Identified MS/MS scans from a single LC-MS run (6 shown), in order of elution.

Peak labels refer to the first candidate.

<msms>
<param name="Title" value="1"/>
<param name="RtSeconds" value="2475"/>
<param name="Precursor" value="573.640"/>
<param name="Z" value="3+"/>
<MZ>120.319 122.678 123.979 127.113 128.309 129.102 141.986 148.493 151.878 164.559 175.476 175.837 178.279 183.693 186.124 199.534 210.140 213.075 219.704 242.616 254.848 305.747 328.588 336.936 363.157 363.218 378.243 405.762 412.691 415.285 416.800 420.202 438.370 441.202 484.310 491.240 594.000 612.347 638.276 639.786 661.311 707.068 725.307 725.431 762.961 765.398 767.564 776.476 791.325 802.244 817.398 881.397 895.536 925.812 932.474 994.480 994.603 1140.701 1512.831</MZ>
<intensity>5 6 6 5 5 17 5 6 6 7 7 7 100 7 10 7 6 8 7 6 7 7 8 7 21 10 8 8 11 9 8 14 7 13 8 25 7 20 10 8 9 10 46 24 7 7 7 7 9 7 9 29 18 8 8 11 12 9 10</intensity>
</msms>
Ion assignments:
725.307,y6
881.397,y8
491.240,y4
725.431,b8
363.157,y6++
612.347,b7
895.536,b10
420.202,y3
441.202,y8++
994.603,b11
994.480,y9
412.691,y7++
638.276,y5
186.124,b2
363.218,b8++
817.398,y8-CH4SO
661.311,y6-CH4SO
Peptide: GKLGANAILGVSM[+15.9949]AC[+71.0371]AR, probability 0.90
Taxon: Bacillus subtilis

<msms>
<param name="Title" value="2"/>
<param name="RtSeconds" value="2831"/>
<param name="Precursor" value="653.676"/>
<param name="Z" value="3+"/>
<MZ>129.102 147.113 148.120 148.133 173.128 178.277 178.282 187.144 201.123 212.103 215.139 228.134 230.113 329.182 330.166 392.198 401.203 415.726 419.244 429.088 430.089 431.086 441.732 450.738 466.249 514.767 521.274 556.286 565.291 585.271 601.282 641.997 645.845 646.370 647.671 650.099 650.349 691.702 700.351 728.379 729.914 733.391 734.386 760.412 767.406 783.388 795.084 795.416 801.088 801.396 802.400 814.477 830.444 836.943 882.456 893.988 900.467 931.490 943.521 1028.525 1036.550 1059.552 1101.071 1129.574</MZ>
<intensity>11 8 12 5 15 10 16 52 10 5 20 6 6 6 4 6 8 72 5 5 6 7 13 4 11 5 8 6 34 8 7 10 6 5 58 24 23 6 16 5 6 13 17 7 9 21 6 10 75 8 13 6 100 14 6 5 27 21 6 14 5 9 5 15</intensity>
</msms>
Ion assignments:
830.444,y8
415.726,y8++
647.671,p-H2O+++
565.291,b10++
900.467,b8
931.490,y9
783.388,b7-H2O
700.351,b6
1129.574,b10
173.128,VT-CO internal
1028.525,b9
733.391,y7
441.732,b8-H2O++
129.102,y1-H2O
466.249,y9++
201.123,VT internal
1059.552,y10
401.203,b7++
147.113,y1
801.396,b7
521.274,y10-H2O++
585.271,PGGEML internal
601.282,b5
392.198,b7-H2O++
329.182,TVQ internal
228.134,VQ internal
882.456,b8-H2O
556.286,b10-H2O++
230.113,QT internal
514.767,b9++
212.103,PGG internal
330.166,EVT internal
450.738,b8++
Peptide: KVDEEVTVQTPGGEMLVK, probability 0.90
Mods: none
Taxon: Bacillus subtilis

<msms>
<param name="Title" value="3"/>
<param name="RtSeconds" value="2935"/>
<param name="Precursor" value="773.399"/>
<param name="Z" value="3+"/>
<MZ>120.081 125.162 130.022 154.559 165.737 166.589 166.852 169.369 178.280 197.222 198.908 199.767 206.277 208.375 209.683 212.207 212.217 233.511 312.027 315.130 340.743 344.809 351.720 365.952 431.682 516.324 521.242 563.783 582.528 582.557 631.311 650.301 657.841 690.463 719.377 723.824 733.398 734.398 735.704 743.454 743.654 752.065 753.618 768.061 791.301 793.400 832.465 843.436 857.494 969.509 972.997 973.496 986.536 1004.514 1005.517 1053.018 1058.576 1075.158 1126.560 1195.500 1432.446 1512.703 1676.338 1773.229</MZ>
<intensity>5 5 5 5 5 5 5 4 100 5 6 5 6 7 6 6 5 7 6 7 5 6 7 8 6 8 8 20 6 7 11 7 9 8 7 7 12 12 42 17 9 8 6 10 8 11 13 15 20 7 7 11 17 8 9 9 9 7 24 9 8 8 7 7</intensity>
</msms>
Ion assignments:
735.704,y20+++
857.494,y8
743.454,y7
986.536,y9
832.465,b7
733.398,b6
793.400,y15++
973.496,y18++ iso1
1005.517,b9 iso1
657.841,y12++
521.242,b4
1004.514,b9
516.324,y4
752.065,p-CH4SO+++
972.997,y18++
969.509,y9-NH3
719.377,PYM(+15.99)LVV internal
315.130,AEN internal
Peptide: IPYM(+15.99)LVVGDQEAENGAVNVRK, probability 0.90
Mods: oxidation on M4
Taxon: Bacillus subtilis

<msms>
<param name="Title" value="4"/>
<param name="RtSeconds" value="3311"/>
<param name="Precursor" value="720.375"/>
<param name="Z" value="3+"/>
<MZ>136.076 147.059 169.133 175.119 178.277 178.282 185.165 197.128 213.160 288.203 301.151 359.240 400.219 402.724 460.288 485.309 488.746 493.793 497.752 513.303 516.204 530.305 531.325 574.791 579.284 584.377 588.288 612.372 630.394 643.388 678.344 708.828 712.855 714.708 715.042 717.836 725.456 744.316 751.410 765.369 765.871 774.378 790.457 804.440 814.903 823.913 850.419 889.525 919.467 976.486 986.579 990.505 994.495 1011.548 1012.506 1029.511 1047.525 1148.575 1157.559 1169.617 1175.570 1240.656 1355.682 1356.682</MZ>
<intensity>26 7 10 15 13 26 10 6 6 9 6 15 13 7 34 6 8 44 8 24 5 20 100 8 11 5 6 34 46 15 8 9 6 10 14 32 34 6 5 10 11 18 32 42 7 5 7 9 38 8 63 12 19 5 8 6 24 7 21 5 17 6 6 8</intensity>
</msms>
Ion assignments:
531.325,y5
630.394,y6
804.440,y7
919.467,y8
612.372,b6
460.288,y4
725.456,b7
717.836,y15++
513.303,b5
1047.525,y10
774.378,y16++
175.119,y1
359.240,y3
400.219,b4
990.505,y9
765.871,y16-NH3++
765.369,b16++
185.165,VI-CO internal
288.203,y2
708.828,y15-H2O++
574.791,y11++
678.344,b15++
1356.682,b15 iso1
850.419,b18++
402.724,y7++
1148.575,y11
814.903,b17++
301.151,b3
1029.511,y10-H2O
213.160,VI internal
1355.682,b15
1240.656,b14
485.309,a5
823.913,y17++
1011.548,b11
1169.617,b13
584.377,a6
Peptide: GKDVIVIGGGDTGADC[+71.0371]VATALR, probability 0.90
Taxon: Bacillus subtilis

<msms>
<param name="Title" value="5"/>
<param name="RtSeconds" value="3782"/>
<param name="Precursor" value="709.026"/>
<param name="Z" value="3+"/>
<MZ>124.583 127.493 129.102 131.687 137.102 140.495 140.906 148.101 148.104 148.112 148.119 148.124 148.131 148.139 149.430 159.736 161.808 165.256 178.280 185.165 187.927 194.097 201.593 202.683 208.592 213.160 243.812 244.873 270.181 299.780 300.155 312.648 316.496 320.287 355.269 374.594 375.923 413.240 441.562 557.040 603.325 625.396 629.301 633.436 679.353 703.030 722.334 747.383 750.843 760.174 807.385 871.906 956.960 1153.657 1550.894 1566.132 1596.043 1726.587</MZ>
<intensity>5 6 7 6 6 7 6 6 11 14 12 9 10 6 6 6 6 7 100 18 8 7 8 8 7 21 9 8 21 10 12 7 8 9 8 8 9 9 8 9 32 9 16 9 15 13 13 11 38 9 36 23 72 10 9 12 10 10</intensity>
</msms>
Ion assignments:
956.960,y17++
750.843,y13++
807.385,y14++
603.325,y5
871.906,y15++
270.181,b3
213.160,b2
185.165,a2
629.301,y10++
722.334,y12++
300.155,GLE internal
625.396,b6
413.240,LGLE internal
Peptide: VLGLELGADDYM(+15.99)TKPFSPR, probability 0.90
Mods: oxidation on M12
Taxon: Bacillus subtilis

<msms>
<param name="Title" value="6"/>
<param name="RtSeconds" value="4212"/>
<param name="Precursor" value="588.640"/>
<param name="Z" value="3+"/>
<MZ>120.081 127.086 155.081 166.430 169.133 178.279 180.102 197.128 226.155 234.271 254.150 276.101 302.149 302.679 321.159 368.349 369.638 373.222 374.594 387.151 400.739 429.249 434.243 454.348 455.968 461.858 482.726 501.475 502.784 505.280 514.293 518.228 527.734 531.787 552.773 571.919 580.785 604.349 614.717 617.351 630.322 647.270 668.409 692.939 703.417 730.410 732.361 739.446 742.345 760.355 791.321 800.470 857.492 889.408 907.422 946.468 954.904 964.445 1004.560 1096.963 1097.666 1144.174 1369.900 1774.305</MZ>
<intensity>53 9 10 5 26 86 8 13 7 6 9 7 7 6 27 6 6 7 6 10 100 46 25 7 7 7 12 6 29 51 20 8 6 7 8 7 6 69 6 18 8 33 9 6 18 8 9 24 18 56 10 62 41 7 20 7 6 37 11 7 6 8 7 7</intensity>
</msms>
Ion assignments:
400.739,y7++
604.349,y5
800.470,y7
760.355,b6
120.081,F immonium
505.280,y4
429.249,y8++
857.492,y8
964.445,b8
647.270,b5
502.784,y9++
321.159,y2
434.243,y3
907.422,b7
703.417,y6
742.345,b6-H2O
197.128,b2-CH4SO
1004.560,y9
155.081,GP internal
387.151,QEE internal
127.086,GP-CO internal
254.150,GPV internal
732.361,a6
518.228,b4
889.408,b7-H2O
302.149,FGP internal
276.101,M[+15.9949]Q internal
302.679,y5++
Peptide: LM[+15.9949]QEEIFGPVVAIC[+71.0371]K, probability 0.90
Taxon: Bacillus subtilis

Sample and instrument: This one is from Bacillus subtilis subsp. subtilis str. 168. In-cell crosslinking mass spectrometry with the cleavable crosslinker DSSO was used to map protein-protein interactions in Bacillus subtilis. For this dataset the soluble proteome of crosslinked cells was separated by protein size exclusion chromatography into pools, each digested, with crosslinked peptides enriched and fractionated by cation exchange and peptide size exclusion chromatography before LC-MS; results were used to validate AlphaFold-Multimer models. Experimental condition: strain: 168; material: cells, soluble proteome; treatment: in-cell crosslinking with DSSO; extract: crosslinked peptides enriched by cation exchange and size exclusion chromatography. Protein digestion was performed with trypsin. The mass spectrometer was Orbitrap Fusion Lumos.